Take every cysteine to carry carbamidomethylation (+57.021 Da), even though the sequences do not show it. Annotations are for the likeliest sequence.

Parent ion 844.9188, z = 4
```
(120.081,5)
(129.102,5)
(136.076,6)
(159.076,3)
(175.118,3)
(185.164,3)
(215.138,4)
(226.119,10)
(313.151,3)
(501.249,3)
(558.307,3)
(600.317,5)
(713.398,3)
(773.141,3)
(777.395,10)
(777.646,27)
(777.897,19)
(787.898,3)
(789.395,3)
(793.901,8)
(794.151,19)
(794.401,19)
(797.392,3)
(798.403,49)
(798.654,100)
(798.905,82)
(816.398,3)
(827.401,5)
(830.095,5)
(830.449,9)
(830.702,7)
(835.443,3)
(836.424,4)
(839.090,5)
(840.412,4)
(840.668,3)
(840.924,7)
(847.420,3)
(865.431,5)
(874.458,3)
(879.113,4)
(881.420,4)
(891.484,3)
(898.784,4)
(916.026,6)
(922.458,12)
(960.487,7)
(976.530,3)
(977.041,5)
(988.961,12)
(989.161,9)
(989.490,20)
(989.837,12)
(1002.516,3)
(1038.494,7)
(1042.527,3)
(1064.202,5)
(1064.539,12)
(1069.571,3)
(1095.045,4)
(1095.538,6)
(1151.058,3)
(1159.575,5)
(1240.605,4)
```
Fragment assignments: 175.118 (y1); 881.420 (y15++); 988.961 (y17++); 1038.494 (y18++); 1095.045 (y19++); 1240.605 (y21++); 827.401 (y21+++); 898.784 (y23+++); 922.458 (y24+++); 989.161 (y26+++); 1064.202 (y28+++); 798.403 (y28++++); 501.249 (y4-H2O); 1042.527 (b10-H2O); 159.076 (a2); 840.412 (p-H2O++++); 840.668 (p-NH3++++); 120.081 (immonium F); 136.076 (immonium Y); 798.654 (y28++++ isotope); 798.905 (y28++++ 2nd isotope); 840.924 (p-NH3++++ isotope); 989.490 (y26+++ isotope); 1064.539 (y28+++ isotope); 1095.538 (y19++ isotope)
First choice: GEPQSLATLYQLVSQASHVSKFDSFHENTR
Estimated confidence: probable, 90%
Mods: none; Formula: C148H226N42O49; Monoisotopic mass: 3375.6484 Da; Mass error: -0.7 ppm; Bonds covered: 10 of 29; Observed mass: 3375.646 Da; Order not fixed by the main ion series: G1-E2, P3-Q4, S5-L6, T8-L9, Y10-Q11, S14-Q15, A16-T29

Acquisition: Experimental condition: run type: standard. Fragmentation was done with HCD. Origin: chemical peptide synthesis.